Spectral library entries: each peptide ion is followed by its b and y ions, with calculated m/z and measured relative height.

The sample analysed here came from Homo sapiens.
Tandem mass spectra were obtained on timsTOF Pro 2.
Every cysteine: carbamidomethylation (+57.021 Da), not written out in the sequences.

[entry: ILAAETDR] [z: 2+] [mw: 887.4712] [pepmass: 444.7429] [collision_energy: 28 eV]
ProductMz,Intensity,Ion
369.250,371,b4
391.194,514,y3
520.236,519,y4
591.273,341,y5
662.310,894,y6
775.394,999,y7

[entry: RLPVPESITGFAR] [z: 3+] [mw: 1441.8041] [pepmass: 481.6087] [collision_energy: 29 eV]
ProductMz,Intensity,Ion
246.156,293,y2
270.192,479,b2
450.246,353,y4
466.314,646,b4
489.256,500,y9^2+
551.294,402,y5
664.378,342,y6
692.409,506,b6
751.410,971,y7
779.441,999,b7
880.452,304,y8
892.525,618,b8
977.505,286,y9

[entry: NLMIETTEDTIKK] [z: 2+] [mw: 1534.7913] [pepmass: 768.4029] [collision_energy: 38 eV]
ProductMz,Intensity,Ion
228.134,633,b2
275.208,895,y2
359.175,784,b3
472.259,999,b4
489.340,826,y4
601.301,889,b5
604.366,507,y5
702.349,455,b6
733.409,455,y6
834.457,439,y7
935.504,392,y8
1047.466,162,b9
1064.547,575,y9
1177.631,795,y10
1308.672,303,y11

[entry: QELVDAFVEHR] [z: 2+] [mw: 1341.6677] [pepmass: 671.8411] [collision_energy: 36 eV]
ProductMz,Intensity,Ion
258.108,834,b2
312.178,515,y2
371.193,284,b3
441.220,315,y3
470.261,430,b4
540.289,999,y4
585.288,284,b5
656.325,384,b6
687.357,342,y5
758.394,461,y6
873.421,327,y7
972.490,469,y8
1031.504,419,b9
1085.574,403,y9
1168.563,396,b10

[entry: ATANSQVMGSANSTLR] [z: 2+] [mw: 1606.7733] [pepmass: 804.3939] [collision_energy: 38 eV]
ProductMz,Intensity,Ion
476.283,999,y4
661.363,727,y6
672.331,759,b7
803.372,493,b8
805.416,860,y8
860.393,582,b9
936.457,866,y9
1035.525,600,y10
1163.584,651,y11
1250.616,443,y12

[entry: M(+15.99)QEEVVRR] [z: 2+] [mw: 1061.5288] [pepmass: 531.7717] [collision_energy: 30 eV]
ProductMz,Intensity,Ion
405.144,602,b3
529.357,565,y4
633.255,360,b5
787.442,999,y6
915.501,744,y7